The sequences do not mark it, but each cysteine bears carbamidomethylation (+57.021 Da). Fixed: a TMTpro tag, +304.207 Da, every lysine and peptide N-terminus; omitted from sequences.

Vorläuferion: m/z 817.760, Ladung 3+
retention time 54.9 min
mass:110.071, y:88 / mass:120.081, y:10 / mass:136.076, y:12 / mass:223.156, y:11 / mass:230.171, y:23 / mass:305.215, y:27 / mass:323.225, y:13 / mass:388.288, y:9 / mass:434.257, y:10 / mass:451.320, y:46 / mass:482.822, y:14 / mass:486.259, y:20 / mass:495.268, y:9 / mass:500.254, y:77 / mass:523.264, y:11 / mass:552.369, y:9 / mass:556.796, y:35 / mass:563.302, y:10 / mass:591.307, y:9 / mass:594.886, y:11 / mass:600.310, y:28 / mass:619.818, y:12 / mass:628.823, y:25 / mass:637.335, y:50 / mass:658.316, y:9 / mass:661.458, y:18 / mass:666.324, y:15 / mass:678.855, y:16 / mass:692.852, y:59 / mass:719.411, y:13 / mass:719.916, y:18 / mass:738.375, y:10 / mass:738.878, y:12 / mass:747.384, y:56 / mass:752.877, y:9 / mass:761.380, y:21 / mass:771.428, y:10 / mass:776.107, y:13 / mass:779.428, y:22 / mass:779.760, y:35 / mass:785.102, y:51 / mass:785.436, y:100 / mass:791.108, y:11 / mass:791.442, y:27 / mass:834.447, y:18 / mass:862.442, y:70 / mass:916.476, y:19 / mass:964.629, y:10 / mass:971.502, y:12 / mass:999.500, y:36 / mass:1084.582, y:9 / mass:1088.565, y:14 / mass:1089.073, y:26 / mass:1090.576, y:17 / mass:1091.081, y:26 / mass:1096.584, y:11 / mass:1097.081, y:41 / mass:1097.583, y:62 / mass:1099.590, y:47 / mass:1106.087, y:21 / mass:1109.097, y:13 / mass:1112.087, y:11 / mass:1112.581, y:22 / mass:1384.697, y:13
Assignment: EEQRS(+79.97)PFNDRFPLK (confidence 0.90)
Calculated monoisotopic mass: 2450.2605 Da
Share of listed intensity explained: 22%
Protein: Pre-mRNA cleavage complex 2 protein Pcf11 (PCF11, O94913)
Taxon: Homo sapiens
Order taken from the database: Q3-S5, P6-D9, R10-F11, P12-L13
Fragment ions:
- Imm-F, 120.081
- tag ion, 305.215
- b1, 434.257
- y1, 451.320
- y5^2, 482.822
- b2, 563.302
- y3, 661.458
- y9^2, 719.411
- y9^2 13C, 719.916
- precursor-98^3, 785.102
- precursor-98^3 13C, 785.436
- b5-98, 916.476
- y5, 964.629

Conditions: The sample was obtained from Homo sapiens. The sample: strain: HEC-50B; material: cells; time: 12 days culture; extract: phosphopeptides (Fe-NTA enrichment); mixed conditions: wild type and MAPK14 knockout, 2D monolayer and 3D spheroid; fraction: 3. Peptides were produced with trypsin as the protease. Instrument: Orbitrap Exploris 480; fragmentation: HCD.